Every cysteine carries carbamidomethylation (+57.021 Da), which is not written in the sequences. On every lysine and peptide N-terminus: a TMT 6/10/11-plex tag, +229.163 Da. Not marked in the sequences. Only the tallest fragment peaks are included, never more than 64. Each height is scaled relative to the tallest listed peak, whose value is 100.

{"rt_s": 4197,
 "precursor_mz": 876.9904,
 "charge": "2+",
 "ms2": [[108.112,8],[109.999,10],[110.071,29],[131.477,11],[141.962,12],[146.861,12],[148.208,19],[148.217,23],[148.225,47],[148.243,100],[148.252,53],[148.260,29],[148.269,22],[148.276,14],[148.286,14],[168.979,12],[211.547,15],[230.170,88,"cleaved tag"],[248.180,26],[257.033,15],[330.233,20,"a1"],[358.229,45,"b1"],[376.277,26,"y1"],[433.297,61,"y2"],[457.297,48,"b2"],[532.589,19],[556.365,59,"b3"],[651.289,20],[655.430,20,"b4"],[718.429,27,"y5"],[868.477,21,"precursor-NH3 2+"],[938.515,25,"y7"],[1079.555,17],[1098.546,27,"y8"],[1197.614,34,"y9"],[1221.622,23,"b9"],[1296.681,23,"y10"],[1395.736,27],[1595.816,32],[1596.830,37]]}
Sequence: QVVVCGYGEVGK
Reliability: high, 99%
Competing matches: none in contention
Modified residues: only the fixed ones | Monoisotopic mass: 1751.9646 Da | Error: +0.9 ppm | Observed mass: 1751.966 Da

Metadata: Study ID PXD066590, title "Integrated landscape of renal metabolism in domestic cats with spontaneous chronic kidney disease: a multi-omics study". Taxonomy: Felis catus. Sample conditions: material: kidney medulla. Digestion was done with trypsin. Spectra were acquired on Orbitrap Fusion Lumos.